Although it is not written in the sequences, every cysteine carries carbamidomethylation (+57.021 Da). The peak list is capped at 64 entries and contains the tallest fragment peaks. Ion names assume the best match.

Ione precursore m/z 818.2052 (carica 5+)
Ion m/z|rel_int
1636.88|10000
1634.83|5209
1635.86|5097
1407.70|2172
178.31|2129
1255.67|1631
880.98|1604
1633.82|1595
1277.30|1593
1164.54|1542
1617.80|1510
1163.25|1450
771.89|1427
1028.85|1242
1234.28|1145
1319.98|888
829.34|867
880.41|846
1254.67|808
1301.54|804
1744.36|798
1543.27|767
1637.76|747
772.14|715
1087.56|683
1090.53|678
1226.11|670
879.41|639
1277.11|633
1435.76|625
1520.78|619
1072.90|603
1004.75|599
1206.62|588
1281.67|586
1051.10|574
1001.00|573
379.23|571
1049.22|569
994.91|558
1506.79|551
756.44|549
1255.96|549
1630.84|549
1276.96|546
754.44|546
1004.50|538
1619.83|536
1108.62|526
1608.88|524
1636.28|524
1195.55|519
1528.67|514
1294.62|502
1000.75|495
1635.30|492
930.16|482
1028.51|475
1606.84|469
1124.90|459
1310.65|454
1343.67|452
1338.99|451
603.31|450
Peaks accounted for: 603.31 is z5+H; 829.34 is c7; 880.98 is z16++; 994.91 is c17++; 1164.54 is c20++; 1276.96 is c34+++; 1277.11 is c22++; 1277.30 is c34+++ iso1; 1301.54 is c11; 1319.98 is c35+++; 1528.67 is c13
Peptide: GSYM(+15.99)EVEDNRSQVETDDLILKPGVVHVIDVDRGEEK [probable]
Modified residues: oxidation on M4; Calculated mass: 4085.9852 Da; Error: +1.1 ppm; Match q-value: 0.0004; Order not fixed by the main ion series: G1-E7, D8-S11, Q12-V13, E14-D17, K21-P22, G23-E34

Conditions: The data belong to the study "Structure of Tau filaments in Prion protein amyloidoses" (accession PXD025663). organism=Homo sapiens. Sarkosyl-insoluble Tau from frontal cortex grey matter; urea denaturation, TCEP/chloroacetamide, trypsin/Lys-C digestion, Sep-Pak cleanup; 90 min nanoLC on 25 cm EasySpray C18, Orbitrap Fusion Lumos DDA with CID or EThcD/HCD decision tree. Recorded for this sample: material: frontal cortex; clinical group: Alzheimer disease; extract: sarkosyl-insoluble Tau fraction. The proteins were cleaved with trypsin. Fragmentation was carried out by EThcD, with Orbitrap Fusion Lumos as the instrument.